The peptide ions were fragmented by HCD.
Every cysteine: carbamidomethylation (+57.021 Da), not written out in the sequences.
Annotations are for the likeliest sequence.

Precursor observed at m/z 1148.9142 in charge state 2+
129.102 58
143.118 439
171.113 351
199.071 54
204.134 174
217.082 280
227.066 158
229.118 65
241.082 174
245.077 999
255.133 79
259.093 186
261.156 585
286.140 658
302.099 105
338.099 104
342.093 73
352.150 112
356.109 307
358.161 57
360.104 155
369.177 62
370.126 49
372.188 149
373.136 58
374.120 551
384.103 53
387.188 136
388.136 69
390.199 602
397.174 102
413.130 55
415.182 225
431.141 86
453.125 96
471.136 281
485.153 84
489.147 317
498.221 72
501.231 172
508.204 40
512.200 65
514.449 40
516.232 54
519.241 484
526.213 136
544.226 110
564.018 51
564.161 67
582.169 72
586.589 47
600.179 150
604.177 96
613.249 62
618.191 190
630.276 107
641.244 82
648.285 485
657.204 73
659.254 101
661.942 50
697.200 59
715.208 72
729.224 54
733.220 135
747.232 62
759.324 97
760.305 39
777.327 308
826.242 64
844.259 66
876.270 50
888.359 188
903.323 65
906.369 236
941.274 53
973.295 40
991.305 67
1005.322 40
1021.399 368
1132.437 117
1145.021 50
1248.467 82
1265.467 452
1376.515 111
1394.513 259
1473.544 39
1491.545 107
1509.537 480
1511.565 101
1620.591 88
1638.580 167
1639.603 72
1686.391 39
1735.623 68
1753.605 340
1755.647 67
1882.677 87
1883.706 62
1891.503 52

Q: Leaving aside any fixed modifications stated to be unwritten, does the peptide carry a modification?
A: No, none.

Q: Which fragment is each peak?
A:
129.102,y1-H2O
143.118,a2
171.113,b2
204.134,y2
217.082,internal-DE-CO
227.066,internal-DE-H2O
229.118,internal-LD
241.082,internal-EE-H2O
245.077,internal-DE
259.093,internal-EE
261.156,y3
286.140,b3
342.093,internal-DED-H2O
356.109,internal-DEE-H2O
358.161,internal-LDE
360.104,internal-DED
370.126,internal-EEE-H2O
372.188,y4-H2O
373.136,internal-EEGG
374.120,internal-DEE
387.188,a4
388.136,internal-EEE
390.199,y4
397.174,b4-H2O
415.182,b4
489.147,internal-DEED
501.231,y5-H2O
516.232,a5
519.241,y5
526.213,b5-H2O
544.226,b5
630.276,y6-H2O
641.244,b6-H2O
648.285,y6
659.254,b6
759.324,y7-H2O
760.305,y7-NH3
777.327,y7
888.359,y8-H2O
903.323,b8
906.369,y8
1021.399,y9
1132.437,y10-H2O
1265.467,y11
1394.513,y12
1509.537,y13
1638.580,y14
1753.605,y15

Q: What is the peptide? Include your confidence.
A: GLDEEDEDEDEDEEEEEGGK (almost certain)